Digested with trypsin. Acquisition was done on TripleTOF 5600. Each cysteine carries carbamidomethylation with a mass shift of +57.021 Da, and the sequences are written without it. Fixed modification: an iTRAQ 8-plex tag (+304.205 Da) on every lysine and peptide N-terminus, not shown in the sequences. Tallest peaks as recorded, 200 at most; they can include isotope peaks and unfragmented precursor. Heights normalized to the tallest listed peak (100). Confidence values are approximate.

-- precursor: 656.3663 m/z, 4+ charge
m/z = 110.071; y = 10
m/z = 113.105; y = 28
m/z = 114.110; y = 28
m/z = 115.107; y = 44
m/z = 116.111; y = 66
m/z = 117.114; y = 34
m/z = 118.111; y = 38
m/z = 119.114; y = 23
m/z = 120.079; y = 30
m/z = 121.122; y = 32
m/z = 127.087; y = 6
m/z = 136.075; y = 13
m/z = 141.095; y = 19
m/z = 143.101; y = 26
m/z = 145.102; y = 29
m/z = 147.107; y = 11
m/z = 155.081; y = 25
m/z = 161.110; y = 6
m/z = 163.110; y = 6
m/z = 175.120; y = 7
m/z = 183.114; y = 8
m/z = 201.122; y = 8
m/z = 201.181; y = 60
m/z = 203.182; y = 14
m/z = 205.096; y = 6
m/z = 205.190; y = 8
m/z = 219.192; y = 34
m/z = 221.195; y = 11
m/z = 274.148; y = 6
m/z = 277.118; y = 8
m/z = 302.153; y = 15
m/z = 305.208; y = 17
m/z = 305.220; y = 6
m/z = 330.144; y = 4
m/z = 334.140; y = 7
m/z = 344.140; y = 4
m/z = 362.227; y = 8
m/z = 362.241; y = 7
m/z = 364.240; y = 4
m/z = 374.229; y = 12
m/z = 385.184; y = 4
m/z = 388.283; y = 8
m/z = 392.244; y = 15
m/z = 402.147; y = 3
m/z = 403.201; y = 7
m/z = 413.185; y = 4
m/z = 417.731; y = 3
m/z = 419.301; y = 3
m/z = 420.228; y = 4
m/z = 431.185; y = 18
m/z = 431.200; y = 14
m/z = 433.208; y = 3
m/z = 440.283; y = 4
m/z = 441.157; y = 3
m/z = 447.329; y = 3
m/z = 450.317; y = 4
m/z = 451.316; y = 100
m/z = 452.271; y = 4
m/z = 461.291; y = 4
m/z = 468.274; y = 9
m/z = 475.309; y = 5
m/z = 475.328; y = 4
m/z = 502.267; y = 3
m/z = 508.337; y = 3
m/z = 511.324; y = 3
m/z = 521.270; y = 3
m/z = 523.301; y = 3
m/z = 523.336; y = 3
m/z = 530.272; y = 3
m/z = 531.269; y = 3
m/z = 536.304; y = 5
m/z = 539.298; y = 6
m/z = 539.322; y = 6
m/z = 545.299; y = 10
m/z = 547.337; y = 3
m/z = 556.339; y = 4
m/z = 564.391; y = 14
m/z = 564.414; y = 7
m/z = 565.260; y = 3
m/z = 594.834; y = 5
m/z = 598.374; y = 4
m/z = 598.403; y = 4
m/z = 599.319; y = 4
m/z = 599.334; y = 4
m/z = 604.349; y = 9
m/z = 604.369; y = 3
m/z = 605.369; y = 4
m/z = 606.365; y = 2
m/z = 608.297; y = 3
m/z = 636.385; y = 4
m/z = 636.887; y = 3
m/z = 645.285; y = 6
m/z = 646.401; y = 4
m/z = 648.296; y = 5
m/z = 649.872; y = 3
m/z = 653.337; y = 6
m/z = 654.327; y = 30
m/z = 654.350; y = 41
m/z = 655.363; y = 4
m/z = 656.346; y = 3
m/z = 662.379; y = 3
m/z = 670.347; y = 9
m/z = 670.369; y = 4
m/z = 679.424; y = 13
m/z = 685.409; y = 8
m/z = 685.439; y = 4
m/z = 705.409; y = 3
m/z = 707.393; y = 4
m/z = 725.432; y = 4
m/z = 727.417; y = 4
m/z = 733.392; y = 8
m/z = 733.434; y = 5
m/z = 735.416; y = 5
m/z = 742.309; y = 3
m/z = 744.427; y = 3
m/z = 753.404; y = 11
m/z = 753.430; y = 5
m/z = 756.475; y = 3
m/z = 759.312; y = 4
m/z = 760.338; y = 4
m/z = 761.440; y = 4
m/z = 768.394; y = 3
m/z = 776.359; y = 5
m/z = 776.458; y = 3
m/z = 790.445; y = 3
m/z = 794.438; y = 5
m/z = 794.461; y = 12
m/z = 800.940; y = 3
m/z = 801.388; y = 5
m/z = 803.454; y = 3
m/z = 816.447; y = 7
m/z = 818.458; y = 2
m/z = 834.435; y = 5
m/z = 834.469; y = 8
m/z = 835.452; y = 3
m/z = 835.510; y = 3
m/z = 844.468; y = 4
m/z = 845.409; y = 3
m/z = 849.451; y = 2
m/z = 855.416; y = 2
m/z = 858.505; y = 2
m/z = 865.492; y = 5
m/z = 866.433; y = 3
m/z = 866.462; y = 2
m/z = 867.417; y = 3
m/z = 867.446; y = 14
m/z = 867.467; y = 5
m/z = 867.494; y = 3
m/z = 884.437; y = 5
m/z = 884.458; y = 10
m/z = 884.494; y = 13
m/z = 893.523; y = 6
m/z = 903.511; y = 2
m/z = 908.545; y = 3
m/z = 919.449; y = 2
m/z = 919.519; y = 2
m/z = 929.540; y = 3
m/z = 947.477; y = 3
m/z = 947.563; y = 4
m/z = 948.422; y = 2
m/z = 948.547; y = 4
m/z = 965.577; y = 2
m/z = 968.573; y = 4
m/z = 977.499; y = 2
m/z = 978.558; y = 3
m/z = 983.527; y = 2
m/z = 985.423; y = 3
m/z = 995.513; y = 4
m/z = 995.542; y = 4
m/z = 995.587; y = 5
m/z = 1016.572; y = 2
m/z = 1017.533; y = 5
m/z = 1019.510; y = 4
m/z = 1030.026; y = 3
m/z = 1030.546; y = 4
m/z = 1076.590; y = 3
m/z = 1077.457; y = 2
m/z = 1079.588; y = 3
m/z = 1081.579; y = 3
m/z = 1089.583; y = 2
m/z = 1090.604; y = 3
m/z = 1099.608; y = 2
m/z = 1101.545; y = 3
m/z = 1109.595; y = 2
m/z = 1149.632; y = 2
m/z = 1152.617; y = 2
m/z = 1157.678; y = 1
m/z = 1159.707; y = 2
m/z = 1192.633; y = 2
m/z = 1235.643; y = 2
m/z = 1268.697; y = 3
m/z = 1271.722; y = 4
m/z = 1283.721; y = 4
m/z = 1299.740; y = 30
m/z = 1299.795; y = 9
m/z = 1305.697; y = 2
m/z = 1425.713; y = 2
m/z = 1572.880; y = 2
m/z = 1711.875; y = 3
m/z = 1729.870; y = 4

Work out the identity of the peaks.
y1 +K	451.316
y2 +I	564.391
y3 +D	679.424
y4 +D	794.461
y5 +V	893.523
b1 +S	392.244
b2 +F	539.322
b3 +D	654.350
b4 +V	753.404
b5 +N	867.446
b6 +K	1299.740
b8(2+) +PG	727.417
b9(2+) +F	800.940
b13(2+)	1030.026
y4-H2O	776.458
y7-NH3	1152.617
y9-H2O	1305.697
b5-H2O	849.451
a2	511.324
GFE internal	334.140
GFEV internal	433.208
PGFEVD internal	645.285
DVNK internal	761.440
tag reporter	113.105
tag reporter	114.110
tag reporter	115.107
tag reporter	116.111
tag reporter	117.114
tag reporter	118.111
tag reporter	119.114
tag reporter	121.122

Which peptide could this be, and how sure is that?
SFDVNKPGFEVDDIK
Estimated confidence: very strong

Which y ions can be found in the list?
y1, y2, y3, y4 and y5.

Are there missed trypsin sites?
No missed cleavages.

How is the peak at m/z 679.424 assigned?
The signal at m/z 679.424 corresponds to y3, namely the last 3 residues (DIK), charge 1+.

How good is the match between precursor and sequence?
The calculated m/z comes out at 656.3690, for an error of -4.1 ppm.